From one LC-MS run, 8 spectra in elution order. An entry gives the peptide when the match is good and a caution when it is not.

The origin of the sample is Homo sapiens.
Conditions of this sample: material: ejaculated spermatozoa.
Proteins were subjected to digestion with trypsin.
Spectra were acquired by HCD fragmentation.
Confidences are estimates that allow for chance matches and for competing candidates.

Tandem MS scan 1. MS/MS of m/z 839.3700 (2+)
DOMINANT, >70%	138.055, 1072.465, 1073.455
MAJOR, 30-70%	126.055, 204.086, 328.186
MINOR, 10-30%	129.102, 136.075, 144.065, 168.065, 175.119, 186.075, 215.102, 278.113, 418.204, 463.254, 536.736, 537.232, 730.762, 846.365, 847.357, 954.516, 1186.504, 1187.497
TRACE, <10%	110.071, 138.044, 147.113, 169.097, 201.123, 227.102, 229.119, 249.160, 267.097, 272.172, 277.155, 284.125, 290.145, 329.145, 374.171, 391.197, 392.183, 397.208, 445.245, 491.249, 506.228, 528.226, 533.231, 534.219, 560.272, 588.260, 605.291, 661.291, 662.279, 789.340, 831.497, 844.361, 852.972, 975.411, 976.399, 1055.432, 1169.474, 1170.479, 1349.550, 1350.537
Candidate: VDLYN(+0.98)PEGQQDQDR (0.75) or VDLYNPEGQ(+0.98)QDQDR (0.20)
The site of the modification is ambiguous.
Protein match: A-kinase anchor protein 4 (AKAP4, Q5JQC9) | Measured neutral mass: 1676.725 Da
Ion assignments, taking the likeliest candidate: 1072.465 y9 | 328.186 b3 | 136.075 imm(Y) | 1187.497 y10 | 846.365 y7 | 215.102 b2 | 175.119 y1 | 536.736 y9²⁺ | 418.204 y3 | 463.254 a4 | 392.183 DLY internal | 661.291 y5 | 1055.432 y9-NH3 | 533.231 y4 | 284.125 PEG internal | 491.249 b4 | 975.411 y8 | 290.145 y2 | 528.226 y9-NH3²⁺ | 1169.474 y10-H2O

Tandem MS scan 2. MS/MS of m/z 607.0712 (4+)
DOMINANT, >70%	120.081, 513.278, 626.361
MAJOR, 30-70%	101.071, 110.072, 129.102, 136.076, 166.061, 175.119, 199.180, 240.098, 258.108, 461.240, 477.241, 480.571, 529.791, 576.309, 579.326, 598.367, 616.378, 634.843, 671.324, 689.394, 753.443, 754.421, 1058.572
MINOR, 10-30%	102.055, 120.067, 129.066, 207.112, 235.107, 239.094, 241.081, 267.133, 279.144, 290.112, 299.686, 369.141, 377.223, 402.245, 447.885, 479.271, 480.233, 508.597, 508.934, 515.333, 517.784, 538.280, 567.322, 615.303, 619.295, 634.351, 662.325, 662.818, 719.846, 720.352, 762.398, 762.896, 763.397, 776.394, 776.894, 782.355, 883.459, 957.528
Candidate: LRDQIQEQEQVTGFHTLAGVR (0.99)
Calculated monoisotopic mass: 2424.2510 Da | Mass error: +1.9 ppm | Intensity explained: 52% | Protein match: Cilia- and flagella-associated protein 57 (CFAP57, Q96MR6) | Measured neutral mass: 2424.256 Da
Ion assignments: 120.081 imm(F) | 626.361 b5 | 513.278 b4 | 529.791 y10²⁺ | 754.421 b6 | 110.072 imm(H) | 101.071 imm(Q) | 616.378 y6 | 240.098 QE-H2O internal | 1058.572 y10 | 598.367 y6-H2O | 753.443 y7 | 634.843 y12-NH3²⁺ | 258.108 QE internal | 579.326 y11²⁺ | 175.119 y1 | 957.528 y9 | 299.686 y6-H2O²⁺ | 883.459 b7 | 763.397 y14-H2O²⁺ iso1 | 102.055 imm(E) | 762.896 y14-H2O²⁺ | 129.066 AG internal | 402.245 y4 | 479.271 y9²⁺ | 515.333 y5 | 377.223 y7²⁺ | 634.351 y12-H2O²⁺

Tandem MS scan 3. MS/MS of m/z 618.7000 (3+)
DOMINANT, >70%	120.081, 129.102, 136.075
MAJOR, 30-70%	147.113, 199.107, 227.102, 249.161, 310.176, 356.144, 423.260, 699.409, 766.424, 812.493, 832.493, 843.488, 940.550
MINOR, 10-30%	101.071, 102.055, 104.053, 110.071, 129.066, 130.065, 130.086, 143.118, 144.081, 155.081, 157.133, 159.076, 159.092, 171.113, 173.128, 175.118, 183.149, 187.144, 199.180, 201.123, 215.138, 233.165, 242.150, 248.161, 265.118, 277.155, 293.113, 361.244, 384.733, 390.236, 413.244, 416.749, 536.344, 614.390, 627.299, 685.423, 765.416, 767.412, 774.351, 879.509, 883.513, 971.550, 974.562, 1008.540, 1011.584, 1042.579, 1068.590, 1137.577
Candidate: KSVVSLATGAGAIYLLYK (0.90)
Calculated monoisotopic mass: 1853.0662 Da | Mass error: +6.4 ppm | Intensity explained: 43% | Protein match: Armadillo repeat-containing protein 12 (ARMC12, Q5T9G4) | Measured neutral mass: 1853.078 Da
Ion assignments: 129.102 y1-H2O | 136.075 imm(Y) | 699.409 y5 | 940.550 y8 | 147.113 y1 | 199.107 b2-NH3 | 310.176 y2 | 812.493 y6 | 423.260 y3 | 843.488 b9 | 130.086 y1-NH3 | 536.344 y4 | 614.390 b6 | 390.236 IYL internal | 685.423 b7 | 384.733 b8-H2O²⁺ | 413.244 b9-H2O²⁺ | 1042.579 b12 | 971.550 b11 | 242.150 b5-H2O²⁺ | 1011.584 y9

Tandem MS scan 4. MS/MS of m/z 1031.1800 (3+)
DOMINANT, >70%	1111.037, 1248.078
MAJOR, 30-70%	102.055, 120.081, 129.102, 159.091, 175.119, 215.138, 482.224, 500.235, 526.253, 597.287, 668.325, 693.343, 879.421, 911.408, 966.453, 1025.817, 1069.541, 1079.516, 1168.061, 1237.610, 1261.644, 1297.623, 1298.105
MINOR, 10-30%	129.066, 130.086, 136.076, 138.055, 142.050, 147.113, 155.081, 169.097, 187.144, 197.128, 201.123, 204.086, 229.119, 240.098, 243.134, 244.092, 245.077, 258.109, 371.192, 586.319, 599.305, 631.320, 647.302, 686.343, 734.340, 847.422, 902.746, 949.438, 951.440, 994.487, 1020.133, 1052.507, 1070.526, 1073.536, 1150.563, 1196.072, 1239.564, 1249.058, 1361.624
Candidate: EDLAASVPAISGLGGSNSQVSALSWSQETTK via the M+1 peak (0.90)
Calculated monoisotopic mass: 3089.5153 Da | Intensity explained: 28% | Protein match: Spermatogenesis-associated protein 31C1 (SPATA31C1, P0DKV0) | Measured neutral mass: 3090.518 Da (M+1 peak)
Ion assignments: 966.453 y8 | 129.102 y1-H2O | 1237.610 y11 | 159.091 imm(W) | 668.325 b7-H2O | 482.224 b5-H2O | 102.055 a1 | 693.343 y6 | 879.421 y7 | 500.235 b5 | 371.192 DLAA internal | 686.343 b7 | 147.113 y1 | 130.086 y1-NH3 | 245.077 b2 | 1150.563 y10

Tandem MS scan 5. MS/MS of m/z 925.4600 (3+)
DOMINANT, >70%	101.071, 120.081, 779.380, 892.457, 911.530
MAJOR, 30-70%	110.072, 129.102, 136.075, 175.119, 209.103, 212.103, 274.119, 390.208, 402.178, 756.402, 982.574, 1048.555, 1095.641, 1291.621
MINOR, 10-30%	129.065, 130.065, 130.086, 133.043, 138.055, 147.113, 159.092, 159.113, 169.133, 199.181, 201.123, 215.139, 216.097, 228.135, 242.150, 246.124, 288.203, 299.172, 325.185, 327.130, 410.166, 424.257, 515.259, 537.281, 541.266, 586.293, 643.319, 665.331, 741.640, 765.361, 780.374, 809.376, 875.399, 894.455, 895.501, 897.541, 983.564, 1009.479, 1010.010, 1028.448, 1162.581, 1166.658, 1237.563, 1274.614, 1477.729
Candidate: SWQIAGLPN(+0.98)DTLSVENGVINQFSQR (0.95)
Calculated monoisotopic mass: 2773.3671 Da | Mass error: -3.2 ppm | Intensity explained: 51% | Protein match: Dynein axonemal heavy chain 1 (DNAH1, Q9P2D7) | Measured neutral mass: 2773.358 Da
Ion assignments: 892.457 y7 | 101.071 imm(Q) | 779.380 y6 | 120.081 imm(F) | 175.119 y1 | 274.119 b2 | 390.208 y3 | 402.178 b3 | 1048.555 y9 | 1291.621 y11 | 756.402 b7 | 1162.581 y10 | 159.092 imm(W) | 242.150 QI internal | 201.123 LS internal | 215.139 TL internal | 515.259 b4 | 246.124 a2 | 643.319 b6 | 1274.614 y11-NH3 | 665.331 y5 | 537.281 y4 | 1477.729 y13 | 129.065 AG internal | 216.097 SQ internal | 228.135 IN internal | 1010.010 y18²⁺ | 586.293 b5

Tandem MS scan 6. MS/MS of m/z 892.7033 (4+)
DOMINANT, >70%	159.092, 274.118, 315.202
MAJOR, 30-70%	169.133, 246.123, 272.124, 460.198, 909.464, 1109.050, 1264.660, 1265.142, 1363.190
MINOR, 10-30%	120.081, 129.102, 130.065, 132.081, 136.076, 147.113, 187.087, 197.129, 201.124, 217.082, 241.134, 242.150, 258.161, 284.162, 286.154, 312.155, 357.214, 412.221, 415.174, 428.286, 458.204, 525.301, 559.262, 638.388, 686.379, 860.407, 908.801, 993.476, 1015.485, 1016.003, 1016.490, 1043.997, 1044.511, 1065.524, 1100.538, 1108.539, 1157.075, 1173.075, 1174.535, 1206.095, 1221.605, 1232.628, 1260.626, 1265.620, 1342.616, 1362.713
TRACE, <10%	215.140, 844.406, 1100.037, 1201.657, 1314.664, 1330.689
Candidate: SWWVGDIPVSGALLTDWSDDTM(+15.99)KELHLAIPAK (0.90)
Calculated monoisotopic mass: 3566.7756 Da | Mass error: +2.4 ppm | Intensity explained: 60% | Protein match: Izumo sperm-egg fusion protein 4 (IZUMO4, Q1ZYL8) | Measured neutral mass: 3566.784 Da
Ion assignments: 159.092 imm(W) | 274.118 b2 | 315.202 y3 | 460.198 b3 | 246.123 a2 | 169.133 PV-CO internal | 272.124 VGD internal | 1264.660 y23²⁺ | 1100.538 y19²⁺ | 458.204 WVGD internal | 908.801 y25³⁺ | 258.161 WV-CO internal | 1362.713 y25²⁺ | 197.129 PV internal | 147.113 y1 | 129.102 y1-H2O | 1043.997 y18²⁺ | 428.286 y4 | 284.162 PVS internal | 993.476 y17²⁺ | 201.124 y2-NH3 | 525.301 PVSGAL internal | 1157.075 y20²⁺ | 242.150 GAL internal | 286.154 WV internal | 412.221 PVSGA internal | 217.082 TD internal | 559.262 b4 | 215.140 LT internal | 844.406 b7

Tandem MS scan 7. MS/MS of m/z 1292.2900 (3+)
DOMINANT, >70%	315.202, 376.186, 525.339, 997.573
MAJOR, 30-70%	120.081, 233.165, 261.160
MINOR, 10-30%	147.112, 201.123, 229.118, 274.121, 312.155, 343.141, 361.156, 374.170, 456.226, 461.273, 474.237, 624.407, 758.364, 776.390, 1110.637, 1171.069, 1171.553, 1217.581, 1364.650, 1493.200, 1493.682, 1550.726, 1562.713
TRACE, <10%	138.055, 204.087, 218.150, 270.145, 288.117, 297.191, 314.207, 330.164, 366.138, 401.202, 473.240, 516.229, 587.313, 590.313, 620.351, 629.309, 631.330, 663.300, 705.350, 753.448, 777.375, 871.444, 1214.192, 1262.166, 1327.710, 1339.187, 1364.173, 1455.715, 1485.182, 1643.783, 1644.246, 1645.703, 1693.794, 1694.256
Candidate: FLDLTDAIEEGTLDGLDHSDFQDTDIPFEVPLPAK via the M+1 peak (0.70) or FLDLTDAIEEGTLDGLDHSDFQ(+0.98)DTDIPFEVPLPAK (0.20)
Deamidation and a 13C precursor both add about 1 Da.
Protein match: Intraflagellar transport protein 172 homolog (IFT172, Q9UG01) | Measured neutral mass: 3873.848 Da (M+1 peak)
Ion assignments, taking the likeliest candidate: 376.186 b3 | 315.202 y3 | 997.573 y9 | 525.339 y5 | 233.165 a2 | 120.081 imm(F) | 261.160 b2 | 776.390 b7 | 201.123 y2-NH3 | 758.364 b7-H2O | 624.407 y6 | 229.118 LD internal | 312.155 DLT-H2O internal | 374.170 PFE internal | 1171.069 y21²⁺ | 147.112 y1 | 1493.200 y27²⁺ | 705.350 b6 | 288.117 TDA internal | 590.313 b5 | 330.164 DLT internal | 1364.173 y25²⁺ | 473.240 DIPF internal | 753.448 y7 | 297.191 y3-H2O | 401.202 LTDA internal | 218.150 y2

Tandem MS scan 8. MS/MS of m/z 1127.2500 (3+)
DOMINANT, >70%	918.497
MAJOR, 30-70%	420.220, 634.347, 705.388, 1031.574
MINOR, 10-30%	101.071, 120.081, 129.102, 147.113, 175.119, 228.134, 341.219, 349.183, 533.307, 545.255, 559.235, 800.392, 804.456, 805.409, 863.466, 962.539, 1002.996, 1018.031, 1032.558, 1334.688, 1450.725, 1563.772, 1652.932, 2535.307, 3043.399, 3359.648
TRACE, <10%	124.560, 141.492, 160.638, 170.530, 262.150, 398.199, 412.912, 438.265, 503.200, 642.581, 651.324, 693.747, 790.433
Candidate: DSKDVFILGGTDDIQVLLDDSTINVATLASSR via the M+1 peak (0.90)
Calculated monoisotopic mass: 3377.7202 Da | Intensity explained: 60% | Protein match: Dynein axonemal heavy chain 6 (DNAH6, Q9C0G6) | Measured neutral mass: 3378.728 Da (M+1 peak)
Ion assignments: 918.497 b8 | 705.388 y7 | 1031.574 y10 | 420.220 y4 | 634.347 y6 | 120.081 imm(F) | 349.183 y3 | 533.307 y5 | 101.071 imm(Q) | 545.255 b5 | 804.456 y8 | 805.409 b7 | 1334.688 y13 | 341.219 IQV internal | 228.134 QV internal | 175.119 y1 | 262.150 y2